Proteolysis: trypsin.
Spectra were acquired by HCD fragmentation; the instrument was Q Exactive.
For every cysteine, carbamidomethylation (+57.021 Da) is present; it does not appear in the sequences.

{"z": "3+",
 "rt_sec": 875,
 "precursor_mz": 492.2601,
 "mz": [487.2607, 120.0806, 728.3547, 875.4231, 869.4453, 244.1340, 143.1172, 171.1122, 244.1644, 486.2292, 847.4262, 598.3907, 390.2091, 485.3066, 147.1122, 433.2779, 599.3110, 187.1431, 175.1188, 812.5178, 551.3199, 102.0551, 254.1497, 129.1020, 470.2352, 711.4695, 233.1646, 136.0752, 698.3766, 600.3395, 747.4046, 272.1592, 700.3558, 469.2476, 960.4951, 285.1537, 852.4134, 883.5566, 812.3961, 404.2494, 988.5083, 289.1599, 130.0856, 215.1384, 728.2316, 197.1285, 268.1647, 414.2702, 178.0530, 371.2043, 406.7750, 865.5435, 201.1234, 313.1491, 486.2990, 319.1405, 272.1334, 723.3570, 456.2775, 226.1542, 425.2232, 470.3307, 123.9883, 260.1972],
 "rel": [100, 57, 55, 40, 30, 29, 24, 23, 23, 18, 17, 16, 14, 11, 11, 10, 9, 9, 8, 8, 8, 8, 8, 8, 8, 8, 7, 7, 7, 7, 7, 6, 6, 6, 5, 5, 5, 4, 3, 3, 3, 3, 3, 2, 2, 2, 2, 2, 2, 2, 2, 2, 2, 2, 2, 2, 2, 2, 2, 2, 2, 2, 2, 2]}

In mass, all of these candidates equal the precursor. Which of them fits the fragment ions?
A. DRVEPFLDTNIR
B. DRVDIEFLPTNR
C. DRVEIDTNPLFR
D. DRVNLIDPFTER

B fits best. Matched b and y ions per candidate: 3 for A, 14 for B, 5 for C and 3 for D.

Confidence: confident, 99%
Matched peaks: 102.0551 is Imm-E; 120.0806 is Imm-F; 175.1188 is y1; 244.1340 is y4²⁺; 272.1334 is b2; 289.1599 is y2; 313.1491 is int(PTN); 371.2043 is b3; 390.2091 is y3; 469.2476 is y4-H2O; 470.2352 is y4-NH3; 486.2292 is b4; 487.2607 is y4; 599.3110 is b5; 600.3395 is y5; 700.3558 is a6; 728.3547 is b6; 747.4046 is y6; 847.4262 is a7; 875.4231 is b7; 988.5083 is b8
Looks chimeric with: VATLLAGLPK (2+), giving 147.1122 is y1; 171.1122 is b2; 244.1644 is y2; 272.1592 is b3; 414.2702 is y4; 485.3066 is y5; 598.3907 is y6; 711.4695 is y7; 812.5178 is y8; 883.5566 is y9